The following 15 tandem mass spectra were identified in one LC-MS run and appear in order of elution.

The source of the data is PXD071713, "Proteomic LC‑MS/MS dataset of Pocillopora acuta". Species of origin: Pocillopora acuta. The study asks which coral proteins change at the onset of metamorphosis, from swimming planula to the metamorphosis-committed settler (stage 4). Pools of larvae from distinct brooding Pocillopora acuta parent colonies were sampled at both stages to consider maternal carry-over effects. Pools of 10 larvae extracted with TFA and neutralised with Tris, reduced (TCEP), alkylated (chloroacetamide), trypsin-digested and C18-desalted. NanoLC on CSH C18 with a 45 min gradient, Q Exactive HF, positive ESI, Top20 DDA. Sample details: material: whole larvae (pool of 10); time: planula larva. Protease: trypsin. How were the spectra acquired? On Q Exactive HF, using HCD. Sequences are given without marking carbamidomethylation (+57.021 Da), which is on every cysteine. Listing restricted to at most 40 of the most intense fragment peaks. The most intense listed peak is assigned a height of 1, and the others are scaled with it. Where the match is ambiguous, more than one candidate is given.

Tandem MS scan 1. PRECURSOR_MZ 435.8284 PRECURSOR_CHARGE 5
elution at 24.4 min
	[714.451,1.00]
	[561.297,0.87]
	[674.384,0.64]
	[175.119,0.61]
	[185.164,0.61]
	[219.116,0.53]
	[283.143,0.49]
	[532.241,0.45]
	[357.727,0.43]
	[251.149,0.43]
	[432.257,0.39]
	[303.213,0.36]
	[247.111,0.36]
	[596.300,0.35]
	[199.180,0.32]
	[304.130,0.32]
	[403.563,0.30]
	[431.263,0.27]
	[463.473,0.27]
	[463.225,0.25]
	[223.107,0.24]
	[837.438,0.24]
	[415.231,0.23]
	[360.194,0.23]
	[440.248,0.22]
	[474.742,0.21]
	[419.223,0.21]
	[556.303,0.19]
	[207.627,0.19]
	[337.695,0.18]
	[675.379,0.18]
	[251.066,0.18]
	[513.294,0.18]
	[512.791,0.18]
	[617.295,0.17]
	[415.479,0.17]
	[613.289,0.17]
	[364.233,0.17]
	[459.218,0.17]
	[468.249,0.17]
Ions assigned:
| m/z | ion |
|---|---|
| 175.119 | y1 |
| 303.213 | y2 |
| 432.257 | y3 |
| 561.297 | y4 |
| 674.384 | y5 |
| 337.695 | y5^2 |
| 837.438 | y6 |
| 419.223 | y6^2 |
| 617.295 | y14^3 |
| 415.231 | y3-NH3 |
| 207.627 | y3-H2O^2 |
| 474.742 | y7-H2O^2 |
| 185.164 | a2 |
| 364.233 | int ILH |
Interpretation: VILHLKDDQM(+15.99)EYLEEKR
ID confidence: probable
Backbone bonds with an ion: 7 of 16

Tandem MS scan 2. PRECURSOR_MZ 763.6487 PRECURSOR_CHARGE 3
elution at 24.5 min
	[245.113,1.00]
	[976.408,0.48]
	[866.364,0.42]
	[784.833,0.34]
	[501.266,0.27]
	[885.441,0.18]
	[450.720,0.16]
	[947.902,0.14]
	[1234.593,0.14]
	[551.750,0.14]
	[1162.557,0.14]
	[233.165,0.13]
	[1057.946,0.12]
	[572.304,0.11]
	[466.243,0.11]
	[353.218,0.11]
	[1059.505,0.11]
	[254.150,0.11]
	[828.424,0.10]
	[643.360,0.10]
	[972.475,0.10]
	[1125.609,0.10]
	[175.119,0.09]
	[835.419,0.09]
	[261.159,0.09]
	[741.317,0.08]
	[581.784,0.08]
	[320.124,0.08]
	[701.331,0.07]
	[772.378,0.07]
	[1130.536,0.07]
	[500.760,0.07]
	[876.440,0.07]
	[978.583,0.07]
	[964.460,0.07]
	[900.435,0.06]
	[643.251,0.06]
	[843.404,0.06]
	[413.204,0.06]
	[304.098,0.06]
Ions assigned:
| m/z | ion |
|---|---|
| 175.119 | y1 |
| 466.243 | y3 |
| 900.435 | y6 |
| 450.720 | y6^2 |
| 551.750 | y8^2 |
| 741.317 | y11^2 |
| 784.833 | y12^2 |
| 866.364 | y13^2 |
| 947.902 | y14^2 |
| 976.408 | y15^2 |
| 1057.946 | y16^2 |
| 320.124 | b3-H2O |
Interpretation: SSYGYYSTYDSDYRDYQR
ID confidence: confident
Backbone bonds with an ion: 10 of 17

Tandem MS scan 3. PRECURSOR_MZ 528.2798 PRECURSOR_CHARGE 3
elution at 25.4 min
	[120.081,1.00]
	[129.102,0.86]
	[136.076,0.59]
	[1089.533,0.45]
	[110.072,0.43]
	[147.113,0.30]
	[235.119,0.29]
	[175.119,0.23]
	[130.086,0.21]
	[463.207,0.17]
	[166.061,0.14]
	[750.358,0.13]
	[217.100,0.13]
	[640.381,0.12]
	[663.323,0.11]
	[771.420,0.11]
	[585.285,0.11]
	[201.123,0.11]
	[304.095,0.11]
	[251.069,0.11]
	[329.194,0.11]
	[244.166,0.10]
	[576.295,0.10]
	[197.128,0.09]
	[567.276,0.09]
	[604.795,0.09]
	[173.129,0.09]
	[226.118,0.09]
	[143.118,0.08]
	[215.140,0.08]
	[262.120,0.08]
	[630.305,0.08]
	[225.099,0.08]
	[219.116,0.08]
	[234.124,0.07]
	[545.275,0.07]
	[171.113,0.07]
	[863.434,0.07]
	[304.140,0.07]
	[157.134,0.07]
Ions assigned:
| m/z | ion |
|---|---|
| 147.113 | y1 |
| 640.381 | y6 |
| 771.420 | y7 |
| 585.285 | b6 |
| 129.102 | y1-H2O |
| 130.086 | y1-NH3 |
| 567.276 | b6-H2O |
| 171.113 | a2 |
| 110.072 | imm H |
Interpretation: TPTTPSVQMGSVHIK
ID confidence: probable
Backbone bonds with an ion: 4 of 14

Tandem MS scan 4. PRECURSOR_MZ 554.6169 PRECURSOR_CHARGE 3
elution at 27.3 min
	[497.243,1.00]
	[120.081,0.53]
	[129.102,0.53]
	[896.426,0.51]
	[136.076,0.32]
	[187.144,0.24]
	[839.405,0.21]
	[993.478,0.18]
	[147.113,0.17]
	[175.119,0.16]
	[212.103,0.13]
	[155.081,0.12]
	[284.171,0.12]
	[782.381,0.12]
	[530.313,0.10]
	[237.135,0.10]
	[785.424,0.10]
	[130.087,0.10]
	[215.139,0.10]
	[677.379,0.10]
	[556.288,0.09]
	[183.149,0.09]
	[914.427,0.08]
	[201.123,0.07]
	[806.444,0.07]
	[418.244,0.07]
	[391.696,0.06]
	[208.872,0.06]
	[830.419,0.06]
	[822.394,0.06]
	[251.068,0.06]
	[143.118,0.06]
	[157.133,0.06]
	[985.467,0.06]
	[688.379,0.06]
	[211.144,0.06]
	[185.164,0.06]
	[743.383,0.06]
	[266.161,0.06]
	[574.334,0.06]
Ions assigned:
| m/z | ion |
|---|---|
| 147.113 | y1 |
| 284.171 | y2 |
| 530.313 | y4 |
| 677.379 | y5 |
| 215.139 | b2 |
| 743.383 | b6 |
| 914.427 | b9 |
| 985.467 | b10 |
| 129.102 | y1-H2O |
| 130.087 | y1-NH3 |
| 266.161 | y2-H2O |
| 782.381 | b7-H2O |
| 391.696 | b7-H2O^2 |
| 839.405 | b8-H2O |
| 896.426 | b9-H2O |
| 187.144 | a2 |
| 237.135 | int VH |
| 120.081 | imm F |
| 136.076 | imm Y |
Interpretation: TLVHEYGGGAFFVHK
ID confidence: confident
Backbone bonds with an ion: 7 of 14

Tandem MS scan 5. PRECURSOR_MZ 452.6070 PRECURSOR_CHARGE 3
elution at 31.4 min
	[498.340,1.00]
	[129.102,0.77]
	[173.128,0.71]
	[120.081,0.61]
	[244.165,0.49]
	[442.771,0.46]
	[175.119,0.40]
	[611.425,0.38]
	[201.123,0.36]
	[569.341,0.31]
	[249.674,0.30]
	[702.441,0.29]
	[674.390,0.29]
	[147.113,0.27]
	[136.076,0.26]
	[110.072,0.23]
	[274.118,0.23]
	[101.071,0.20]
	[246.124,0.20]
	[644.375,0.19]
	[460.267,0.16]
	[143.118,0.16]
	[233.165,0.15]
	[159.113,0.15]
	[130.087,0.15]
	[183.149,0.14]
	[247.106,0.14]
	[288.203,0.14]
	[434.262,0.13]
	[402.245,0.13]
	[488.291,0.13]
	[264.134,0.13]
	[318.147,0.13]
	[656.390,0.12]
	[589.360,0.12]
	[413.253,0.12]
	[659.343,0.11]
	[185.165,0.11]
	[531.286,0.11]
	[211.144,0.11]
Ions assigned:
| m/z | ion |
|---|---|
| 147.113 | y1 |
| 244.165 | y2 |
| 488.291 | y4 |
| 674.390 | y6 |
| 413.253 | b5 |
| 569.341 | b7 |
| 129.102 | y1-H2O |
| 130.087 | y1-NH3 |
| 211.144 | b2-NH3 |
Interpretation: KVAGGVGISVMLPK
ID confidence: probable
Backbone bonds with an ion: 6 of 13

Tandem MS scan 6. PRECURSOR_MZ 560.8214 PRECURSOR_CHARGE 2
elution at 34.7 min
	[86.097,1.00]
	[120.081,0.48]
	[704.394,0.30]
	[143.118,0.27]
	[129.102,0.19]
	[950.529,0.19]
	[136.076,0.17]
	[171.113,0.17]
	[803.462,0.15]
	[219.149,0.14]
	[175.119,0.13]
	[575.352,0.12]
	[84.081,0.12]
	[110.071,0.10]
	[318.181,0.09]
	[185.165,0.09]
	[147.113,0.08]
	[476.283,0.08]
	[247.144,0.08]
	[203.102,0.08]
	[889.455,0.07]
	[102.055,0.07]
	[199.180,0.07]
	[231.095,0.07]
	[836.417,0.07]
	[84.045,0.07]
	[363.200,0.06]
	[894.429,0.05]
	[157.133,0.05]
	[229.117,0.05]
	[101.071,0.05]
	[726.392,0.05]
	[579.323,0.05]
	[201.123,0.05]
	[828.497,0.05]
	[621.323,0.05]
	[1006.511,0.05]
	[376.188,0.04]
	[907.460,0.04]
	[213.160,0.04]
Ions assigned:
| m/z | ion |
|---|---|
| 175.119 | y1 |
| 363.200 | y3 |
| 476.283 | y4 |
| 575.352 | y5 |
| 704.394 | y6 |
| 803.462 | y7 |
| 950.529 | y8 |
| 171.113 | b2 |
| 318.181 | b3 |
| 143.118 | a2 |
| 185.165 | int VL-CO |
| 201.123 | int VE-CO |
| 213.160 | int VL |
| 219.149 | int VF-CO |
| 229.117 | int VE |
| 247.144 | int VF |
| 376.188 | int FVE |
| 84.045 | imm E-H2O |
| 86.097 | imm L/I |
| 102.055 | imm E |
| 120.081 | imm F |
Interpretation: AVFVEVLTSR
ID confidence: confident
Backbone bonds with an ion: 7 of 9

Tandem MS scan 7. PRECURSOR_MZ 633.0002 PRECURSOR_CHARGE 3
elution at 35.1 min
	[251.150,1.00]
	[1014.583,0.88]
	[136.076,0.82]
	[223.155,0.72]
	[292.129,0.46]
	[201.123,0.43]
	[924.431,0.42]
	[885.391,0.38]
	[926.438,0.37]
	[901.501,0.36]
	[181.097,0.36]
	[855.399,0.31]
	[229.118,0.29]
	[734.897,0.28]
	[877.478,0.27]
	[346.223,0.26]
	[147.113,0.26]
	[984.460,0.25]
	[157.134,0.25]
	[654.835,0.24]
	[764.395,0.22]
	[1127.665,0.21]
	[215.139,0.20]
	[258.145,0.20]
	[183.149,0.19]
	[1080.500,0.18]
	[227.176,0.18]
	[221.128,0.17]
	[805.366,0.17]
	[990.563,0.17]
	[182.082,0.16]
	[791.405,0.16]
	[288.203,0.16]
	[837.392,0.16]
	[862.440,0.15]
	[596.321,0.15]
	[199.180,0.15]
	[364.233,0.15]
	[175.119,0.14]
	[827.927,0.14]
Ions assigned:
| m/z | ion |
|---|---|
| 147.113 | y1 |
| 855.399 | y8 |
| 926.438 | y9 |
| 654.835 | y13^2 |
| 292.129 | b2 |
| 791.405 | y8-CH4SO |
| 837.392 | y8-H2O |
| 862.440 | y9-CH4SO |
| 136.076 | imm Y |
Interpretation: YQILAPTALAGGFM(+15.99)DGKK
ID confidence: probable
Backbone bonds with an ion: 5 of 17
Probable co-eluting peptide: HLLGVEDLLQK, charge 2, m/z 632.87; its peaks: b2 251.150, b3 364.233, b7 764.395, b8 877.478, y8 901.501, b9 990.563, y9 1014.583, y10 1127.665

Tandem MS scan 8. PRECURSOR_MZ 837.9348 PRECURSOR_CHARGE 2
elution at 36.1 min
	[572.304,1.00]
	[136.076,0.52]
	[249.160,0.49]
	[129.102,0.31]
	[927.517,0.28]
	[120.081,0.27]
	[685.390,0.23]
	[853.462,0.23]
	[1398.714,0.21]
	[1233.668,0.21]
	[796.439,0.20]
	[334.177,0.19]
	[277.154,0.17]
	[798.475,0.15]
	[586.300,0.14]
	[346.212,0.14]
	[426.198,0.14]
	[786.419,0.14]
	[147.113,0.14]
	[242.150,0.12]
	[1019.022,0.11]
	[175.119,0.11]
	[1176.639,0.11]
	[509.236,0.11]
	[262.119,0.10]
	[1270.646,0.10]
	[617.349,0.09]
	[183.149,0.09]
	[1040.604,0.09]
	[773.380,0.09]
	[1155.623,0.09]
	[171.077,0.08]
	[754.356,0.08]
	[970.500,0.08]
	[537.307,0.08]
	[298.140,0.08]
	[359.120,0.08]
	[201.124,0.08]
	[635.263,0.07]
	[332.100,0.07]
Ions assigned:
| m/z | ion |
|---|---|
| 147.113 | y1 |
| 346.212 | y3 |
| 572.304 | y5 |
| 685.390 | y6 |
| 798.475 | y7 |
| 927.517 | y8 |
| 1040.604 | y9 |
| 1155.623 | y10 |
| 1270.646 | y11 |
| 1398.714 | y13 |
| 277.154 | b2 |
| 334.177 | b3 |
| 635.263 | b6 |
| 129.102 | y1-H2O |
| 249.160 | a2 |
| 298.140 | int PEA |
| 359.120 | int GADD |
| 426.198 | int PEAQ |
| 136.076 | imm Y |
Interpretation: IYGADDIELLPEAQK
ID confidence: confident
Backbone bonds with an ion: 11 of 14

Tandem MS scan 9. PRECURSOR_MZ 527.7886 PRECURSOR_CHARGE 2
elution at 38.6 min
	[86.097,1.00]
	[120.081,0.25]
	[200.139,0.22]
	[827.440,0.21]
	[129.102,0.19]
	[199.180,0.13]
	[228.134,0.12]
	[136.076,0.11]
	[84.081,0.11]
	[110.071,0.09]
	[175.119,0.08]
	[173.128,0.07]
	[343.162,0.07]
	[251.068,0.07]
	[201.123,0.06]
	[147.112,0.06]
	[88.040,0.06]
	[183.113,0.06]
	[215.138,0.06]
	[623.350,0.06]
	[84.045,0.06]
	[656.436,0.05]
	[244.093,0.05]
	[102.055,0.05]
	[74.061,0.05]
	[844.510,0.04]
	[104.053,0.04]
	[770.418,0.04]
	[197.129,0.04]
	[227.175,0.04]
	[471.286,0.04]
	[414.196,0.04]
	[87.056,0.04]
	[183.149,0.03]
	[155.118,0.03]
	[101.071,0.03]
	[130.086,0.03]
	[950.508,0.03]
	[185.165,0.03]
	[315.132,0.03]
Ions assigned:
| m/z | ion |
|---|---|
| 175.119 | y1 |
| 623.350 | y5 |
| 770.418 | y6 |
| 827.440 | y7 |
| 228.134 | b2 |
| 87.056 | a1 |
| 200.139 | a2 |
| 74.061 | imm T |
| 86.097 | imm L/I |
| 120.081 | imm F |
Interpretation: NLGFSTFLR
ID confidence: confident
Backbone bonds with an ion: 4 of 8

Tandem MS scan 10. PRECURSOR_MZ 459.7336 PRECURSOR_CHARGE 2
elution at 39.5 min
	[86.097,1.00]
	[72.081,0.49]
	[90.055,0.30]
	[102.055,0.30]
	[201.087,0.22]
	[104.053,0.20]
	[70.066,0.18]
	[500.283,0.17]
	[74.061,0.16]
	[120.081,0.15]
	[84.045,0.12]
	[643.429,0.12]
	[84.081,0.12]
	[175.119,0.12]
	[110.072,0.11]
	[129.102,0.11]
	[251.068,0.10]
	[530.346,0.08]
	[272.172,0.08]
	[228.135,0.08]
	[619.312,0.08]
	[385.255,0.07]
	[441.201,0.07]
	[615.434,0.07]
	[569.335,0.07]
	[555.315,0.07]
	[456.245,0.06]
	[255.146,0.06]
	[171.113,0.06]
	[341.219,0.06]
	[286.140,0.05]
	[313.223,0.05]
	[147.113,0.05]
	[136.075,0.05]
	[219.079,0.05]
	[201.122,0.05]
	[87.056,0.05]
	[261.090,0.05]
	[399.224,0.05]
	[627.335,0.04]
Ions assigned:
| m/z | ion |
|---|---|
| 90.055 | y1 |
| 171.113 | b2 |
| 341.219 | b4 |
| 569.335 | b6 |
| 201.087 | y2-H2O |
| 313.223 | a4 |
| 228.135 | int GLG |
| 286.140 | int GLD |
| 399.224 | int LGLD |
| 84.045 | imm E-H2O |
| 86.097 | imm L/I |
| 102.055 | imm E |
| 104.053 | imm M |
Interpretation: IGLGLDMEA
ID confidence: confident
Backbone bonds with an ion: 4 of 8

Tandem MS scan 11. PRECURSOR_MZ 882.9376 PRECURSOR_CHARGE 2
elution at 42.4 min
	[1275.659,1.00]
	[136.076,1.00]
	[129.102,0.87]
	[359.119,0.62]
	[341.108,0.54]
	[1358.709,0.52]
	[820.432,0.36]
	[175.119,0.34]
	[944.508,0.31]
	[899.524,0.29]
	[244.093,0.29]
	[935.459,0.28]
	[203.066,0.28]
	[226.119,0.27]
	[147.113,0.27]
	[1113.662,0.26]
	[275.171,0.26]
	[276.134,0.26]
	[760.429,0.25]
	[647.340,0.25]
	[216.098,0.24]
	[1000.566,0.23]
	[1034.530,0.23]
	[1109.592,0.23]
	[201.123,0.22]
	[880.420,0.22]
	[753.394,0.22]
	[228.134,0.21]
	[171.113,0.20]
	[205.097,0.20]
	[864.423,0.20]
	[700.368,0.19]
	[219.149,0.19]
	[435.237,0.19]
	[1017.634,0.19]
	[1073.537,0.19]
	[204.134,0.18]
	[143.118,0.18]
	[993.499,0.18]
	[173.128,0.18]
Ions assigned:
| m/z | ion |
|---|---|
| 147.113 | y1 |
| 204.134 | y2 |
| 647.340 | y7 |
| 1275.659 | y13 |
| 203.066 | b2 |
| 129.102 | y1-H2O |
| 359.119 | b4-H2O |
| 244.093 | int EGG |
Interpretation: DSSSIPGDFVLAVSEGGK
ID confidence: probable
Backbone bonds with an ion: 5 of 17

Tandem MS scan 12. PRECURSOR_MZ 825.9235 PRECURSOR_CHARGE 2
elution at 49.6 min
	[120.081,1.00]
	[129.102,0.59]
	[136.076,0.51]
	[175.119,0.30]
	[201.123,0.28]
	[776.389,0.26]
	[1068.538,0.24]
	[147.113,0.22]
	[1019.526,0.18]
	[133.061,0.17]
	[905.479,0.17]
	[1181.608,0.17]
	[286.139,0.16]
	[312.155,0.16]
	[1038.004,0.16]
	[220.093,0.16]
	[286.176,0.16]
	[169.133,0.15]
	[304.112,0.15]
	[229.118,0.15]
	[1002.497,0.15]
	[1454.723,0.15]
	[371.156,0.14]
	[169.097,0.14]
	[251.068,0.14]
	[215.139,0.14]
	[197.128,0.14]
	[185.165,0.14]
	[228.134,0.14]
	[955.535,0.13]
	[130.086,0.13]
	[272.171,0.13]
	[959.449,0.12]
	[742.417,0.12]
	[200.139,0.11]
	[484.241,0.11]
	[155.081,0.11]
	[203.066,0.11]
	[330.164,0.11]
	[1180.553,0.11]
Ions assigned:
| m/z | ion |
|---|---|
| 147.113 | y1 |
| 742.417 | y6 |
| 905.479 | y7 |
| 1068.538 | y8 |
| 1454.723 | y12 |
| 776.389 | y13^2 |
| 197.128 | b2 |
| 129.102 | y1-H2O |
| 130.086 | y1-NH3 |
| 169.133 | a2 |
| 155.081 | int PG |
| 312.155 | int SEL-H2O |
| 330.164 | int SEL |
| 371.156 | int PGSE |
| 484.241 | int PGSEL |
| 120.081 | imm F |
| 136.076 | imm Y |
Interpretation: VPGSELYYFTSFLK
ID confidence: confident
Backbone bonds with an ion: 6 of 13

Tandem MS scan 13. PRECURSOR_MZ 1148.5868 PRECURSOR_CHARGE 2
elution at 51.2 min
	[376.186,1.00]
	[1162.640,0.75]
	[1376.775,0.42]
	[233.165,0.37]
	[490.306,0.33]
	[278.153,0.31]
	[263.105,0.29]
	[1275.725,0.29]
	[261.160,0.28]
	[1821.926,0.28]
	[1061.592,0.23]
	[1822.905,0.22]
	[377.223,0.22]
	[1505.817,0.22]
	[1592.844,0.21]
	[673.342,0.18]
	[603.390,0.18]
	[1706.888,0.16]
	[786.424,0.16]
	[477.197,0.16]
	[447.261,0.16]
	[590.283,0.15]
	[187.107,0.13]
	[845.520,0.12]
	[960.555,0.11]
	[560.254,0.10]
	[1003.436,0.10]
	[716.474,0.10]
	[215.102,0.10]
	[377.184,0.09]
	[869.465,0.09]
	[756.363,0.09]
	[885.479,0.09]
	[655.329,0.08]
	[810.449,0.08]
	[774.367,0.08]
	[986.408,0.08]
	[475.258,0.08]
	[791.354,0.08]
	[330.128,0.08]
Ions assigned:
| m/z | ion |
|---|---|
| 278.153 | y2 |
| 377.223 | y3 |
| 490.306 | y4 |
| 603.390 | y5 |
| 716.474 | y6 |
| 845.520 | y7 |
| 960.555 | y8 |
| 1061.592 | y9 |
| 1162.640 | y10 |
| 1275.725 | y11 |
| 1376.775 | y12 |
| 1505.817 | y13 |
| 1592.844 | y14 |
| 1706.888 | y15 |
| 1821.926 | y16 |
| 261.160 | b2 |
| 376.186 | b3 |
| 475.258 | b4 |
| 590.283 | b5 |
| 791.354 | b7 |
| 1003.436 | b9-H2O |
| 233.165 | a2 |
| 447.261 | a4 |
| 187.107 | int DV-CO |
| 215.102 | int DV |
| 263.105 | int FD |
| 330.128 | int DVD |
| 477.197 | int FDVD |
Interpretation: IFDVDNSETITTDELLLVMK
ID confidence: confident
Backbone bonds with an ion: 17 of 19

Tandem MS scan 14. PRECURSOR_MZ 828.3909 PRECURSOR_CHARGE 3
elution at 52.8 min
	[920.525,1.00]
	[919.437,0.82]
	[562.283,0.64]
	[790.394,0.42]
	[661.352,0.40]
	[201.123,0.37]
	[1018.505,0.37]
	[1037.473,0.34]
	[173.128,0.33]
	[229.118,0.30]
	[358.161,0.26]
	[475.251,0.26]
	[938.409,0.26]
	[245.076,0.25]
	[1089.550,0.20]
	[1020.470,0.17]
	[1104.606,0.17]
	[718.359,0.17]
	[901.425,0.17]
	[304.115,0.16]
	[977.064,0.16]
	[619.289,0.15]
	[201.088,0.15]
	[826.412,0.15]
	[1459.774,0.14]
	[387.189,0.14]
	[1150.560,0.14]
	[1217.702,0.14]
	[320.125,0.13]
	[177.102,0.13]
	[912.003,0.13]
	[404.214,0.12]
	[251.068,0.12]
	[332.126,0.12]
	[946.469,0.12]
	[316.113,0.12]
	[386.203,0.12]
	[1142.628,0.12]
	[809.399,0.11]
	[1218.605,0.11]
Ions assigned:
| m/z | ion |
|---|---|
| 404.214 | y3 |
| 475.251 | y4 |
| 562.283 | y5 |
| 661.352 | y6 |
| 790.394 | y7 |
| 919.437 | y8 |
| 1018.505 | y9 |
| 1089.550 | y10 |
| 320.125 | b3 |
| 938.409 | b8 |
| 1037.473 | b9 |
| 1150.560 | b10 |
| 386.203 | y3-H2O |
| 387.189 | y3-NH3 |
| 901.425 | y8-H2O |
| 177.102 | a2 |
| 201.088 | int EA |
| 201.123 | int LD-CO |
| 229.118 | int LD |
| 245.076 | int DE |
| 316.113 | int DEA |
| 358.161 | int LDE |
| 619.289 | int PFM(+15.99)NL |
| 718.359 | int PFM(+15.99)NLV |
Interpretation: GFDPFM(+15.99)NLVLDEAVEEVSAQEK
ID confidence: confident
Backbone bonds with an ion: 12 of 21

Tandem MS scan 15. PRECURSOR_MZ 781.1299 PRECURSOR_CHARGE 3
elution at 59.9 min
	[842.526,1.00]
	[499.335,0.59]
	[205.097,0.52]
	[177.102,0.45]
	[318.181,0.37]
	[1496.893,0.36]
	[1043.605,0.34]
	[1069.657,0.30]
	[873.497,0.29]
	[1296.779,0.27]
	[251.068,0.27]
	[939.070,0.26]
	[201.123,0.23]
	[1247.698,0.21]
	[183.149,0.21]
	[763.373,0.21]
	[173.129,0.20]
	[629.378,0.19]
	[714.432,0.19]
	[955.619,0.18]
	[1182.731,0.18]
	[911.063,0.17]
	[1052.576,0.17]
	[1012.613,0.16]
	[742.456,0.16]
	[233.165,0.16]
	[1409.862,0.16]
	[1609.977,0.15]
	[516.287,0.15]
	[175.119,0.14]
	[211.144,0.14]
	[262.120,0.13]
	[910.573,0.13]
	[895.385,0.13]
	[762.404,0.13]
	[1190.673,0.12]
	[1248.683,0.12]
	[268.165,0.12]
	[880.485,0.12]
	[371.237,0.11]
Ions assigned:
| m/z | ion |
|---|---|
| 499.335 | y4 |
| 842.526 | y7 |
| 1069.657 | y9 |
| 1182.731 | y10 |
| 1296.779 | y11 |
| 1409.862 | y12 |
| 1496.893 | y13 |
| 1609.977 | y14 |
| 939.070 | y17^2 |
| 1012.613 | y18^2 |
| 205.097 | b2 |
| 318.181 | b3 |
| 177.102 | a2 |
| 173.129 | int LS-CO |
| 183.149 | int PI-CO |
| 201.123 | int LS |
| 211.144 | int PI |
| 268.165 | int GPI |
Interpretation: GFLFGPILSLNLNLPFVPVRK
ID confidence: confident
Backbone bonds with an ion: 11 of 20